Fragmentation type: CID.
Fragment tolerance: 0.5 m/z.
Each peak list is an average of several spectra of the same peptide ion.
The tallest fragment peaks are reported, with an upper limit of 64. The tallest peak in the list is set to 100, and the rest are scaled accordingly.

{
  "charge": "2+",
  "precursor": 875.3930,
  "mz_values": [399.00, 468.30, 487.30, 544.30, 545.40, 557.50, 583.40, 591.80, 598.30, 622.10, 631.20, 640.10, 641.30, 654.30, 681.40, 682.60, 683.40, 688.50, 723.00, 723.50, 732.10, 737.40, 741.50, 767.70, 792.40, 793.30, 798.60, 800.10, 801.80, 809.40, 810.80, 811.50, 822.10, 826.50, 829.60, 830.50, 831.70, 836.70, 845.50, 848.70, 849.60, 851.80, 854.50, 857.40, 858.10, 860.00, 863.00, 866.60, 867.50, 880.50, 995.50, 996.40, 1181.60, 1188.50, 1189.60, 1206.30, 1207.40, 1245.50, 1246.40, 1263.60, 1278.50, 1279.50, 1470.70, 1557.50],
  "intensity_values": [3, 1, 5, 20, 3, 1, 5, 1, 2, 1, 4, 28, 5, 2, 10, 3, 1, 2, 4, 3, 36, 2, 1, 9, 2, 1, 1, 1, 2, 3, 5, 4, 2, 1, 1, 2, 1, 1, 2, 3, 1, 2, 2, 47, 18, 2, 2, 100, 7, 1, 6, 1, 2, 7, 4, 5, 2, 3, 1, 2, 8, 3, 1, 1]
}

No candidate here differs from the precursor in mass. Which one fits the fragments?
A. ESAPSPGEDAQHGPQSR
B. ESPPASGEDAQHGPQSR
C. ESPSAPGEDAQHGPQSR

A = ESAPSPGEDAQHGPQSR.

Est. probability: 0.99
Fragment ions: prec-H2O(2+) at 866.60; y14(2+) at 732.10; y12(2+) at 640.10; y5 at 544.30; y6 at 681.40; y15(2+) at 767.70; y12 at 1278.50; b12-H2O at 1188.50; y9 at 995.50; y16(2+) at 810.80; y4 at 487.30; y14-H2O(2+) at 723.00; y6 13C at 682.60; b13-H2O at 1245.50; y7 at 809.40; y12 13C at 1279.50; y5 13C at 545.40; b13 at 1263.60; a7 at 598.30; y9 13C at 996.40; b13-H2O 13C at 1246.40